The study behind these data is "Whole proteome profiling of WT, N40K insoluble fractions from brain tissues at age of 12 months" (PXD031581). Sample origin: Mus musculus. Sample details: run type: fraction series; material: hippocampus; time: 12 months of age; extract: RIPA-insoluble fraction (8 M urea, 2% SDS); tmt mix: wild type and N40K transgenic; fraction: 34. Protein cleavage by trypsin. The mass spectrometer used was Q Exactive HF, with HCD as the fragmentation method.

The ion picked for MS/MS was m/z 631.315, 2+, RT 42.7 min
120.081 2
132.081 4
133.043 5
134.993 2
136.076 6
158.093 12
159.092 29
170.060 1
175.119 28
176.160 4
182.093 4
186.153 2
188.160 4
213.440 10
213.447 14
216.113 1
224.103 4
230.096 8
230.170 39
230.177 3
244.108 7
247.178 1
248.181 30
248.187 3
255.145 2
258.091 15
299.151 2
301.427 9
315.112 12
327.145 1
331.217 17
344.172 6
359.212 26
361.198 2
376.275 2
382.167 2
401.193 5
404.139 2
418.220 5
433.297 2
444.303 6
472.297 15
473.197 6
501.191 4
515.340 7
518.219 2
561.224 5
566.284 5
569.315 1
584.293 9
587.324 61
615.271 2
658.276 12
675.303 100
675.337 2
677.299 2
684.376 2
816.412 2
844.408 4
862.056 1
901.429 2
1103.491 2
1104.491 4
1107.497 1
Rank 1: [TMT6plex]-EIDPC[Carbamidomethyl]GWR
Estimated confidence: very strong
Other contenders: none in contention
Elemental formula: C52[13C]4H85N14[15N]O16S
Theoretical neutral mass: 1260.6124 Da
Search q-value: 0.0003
Neutral mass: 1260.615 Da
Annotated peaks:
mz,ion
175.119,y1
361.198,y2
418.220,y3
675.303,y5
359.212,b1
472.297,b2
587.324,b3
684.376,b4
844.408,b5
901.429,b6
158.093,y1-NH3
344.172,y2-NH3
401.193,y3-NH3
561.224,y4-NH3
658.276,y5-NH3
569.315,b3-H2O
331.217,a1
444.303,a2
816.412,a5
216.113,internal GW-CO
230.096,internal PC[Carbamidomethyl]-CO
244.108,internal GW
258.091,internal PC[Carbamidomethyl]
315.112,internal PC[Carbamidomethyl]G
404.139,internal C[Carbamidomethyl]GW
501.191,internal PC[Carbamidomethyl]GW
133.043,immonium C(cam)
159.092,immonium W
230.170,intact tag